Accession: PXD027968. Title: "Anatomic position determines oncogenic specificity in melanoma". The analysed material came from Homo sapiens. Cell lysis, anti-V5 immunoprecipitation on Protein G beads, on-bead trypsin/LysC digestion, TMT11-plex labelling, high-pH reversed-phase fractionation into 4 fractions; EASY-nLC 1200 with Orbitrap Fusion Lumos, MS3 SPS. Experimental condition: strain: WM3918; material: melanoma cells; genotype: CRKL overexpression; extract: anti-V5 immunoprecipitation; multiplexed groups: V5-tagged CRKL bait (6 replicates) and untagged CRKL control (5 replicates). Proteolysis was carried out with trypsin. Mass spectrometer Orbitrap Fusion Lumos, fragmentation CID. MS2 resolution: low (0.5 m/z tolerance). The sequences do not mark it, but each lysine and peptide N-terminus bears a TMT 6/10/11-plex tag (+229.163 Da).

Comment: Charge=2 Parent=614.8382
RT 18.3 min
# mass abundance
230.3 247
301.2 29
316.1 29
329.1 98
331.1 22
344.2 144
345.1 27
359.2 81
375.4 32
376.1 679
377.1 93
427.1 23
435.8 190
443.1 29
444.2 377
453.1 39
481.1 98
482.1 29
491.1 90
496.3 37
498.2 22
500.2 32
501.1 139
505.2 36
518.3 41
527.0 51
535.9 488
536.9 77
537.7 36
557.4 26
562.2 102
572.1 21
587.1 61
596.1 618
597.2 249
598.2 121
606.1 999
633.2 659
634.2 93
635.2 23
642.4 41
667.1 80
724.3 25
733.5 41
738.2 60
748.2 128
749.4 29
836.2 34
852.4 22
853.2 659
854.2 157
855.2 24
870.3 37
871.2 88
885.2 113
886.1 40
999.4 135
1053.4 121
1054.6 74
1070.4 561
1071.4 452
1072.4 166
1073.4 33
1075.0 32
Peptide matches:
- NHDAADK	98%
PTMs: only the fixed ones
Elemental formula: C46[13C]8H87N13[15N]2O17
Theoretical neutral mass: 1227.6613 Da
Cleavages seen: 6 of 6
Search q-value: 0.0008
Organism: Homo sapiens
Measured neutral mass: 1227.662 Da
Termini: one end was not made by the enzyme
Order not fixed by the main ion series: none
Marked peaks:
a1	316.1
b1	344.2
y1	376.1
y1 iso1	377.1
y6(2+)	443.1
a2	453.1
b2	481.1
b2 iso1	482.1
y2	491.1
y3	562.2
b3	596.1
b3 iso1	597.2
prec-H2O(2+)	606.1
y4	633.2
y4 iso1	634.2
b4	667.1
b5	738.2
y5	748.2
y5 iso1	749.4
b6-NH3	836.2
b6	853.2
b6 iso1	854.2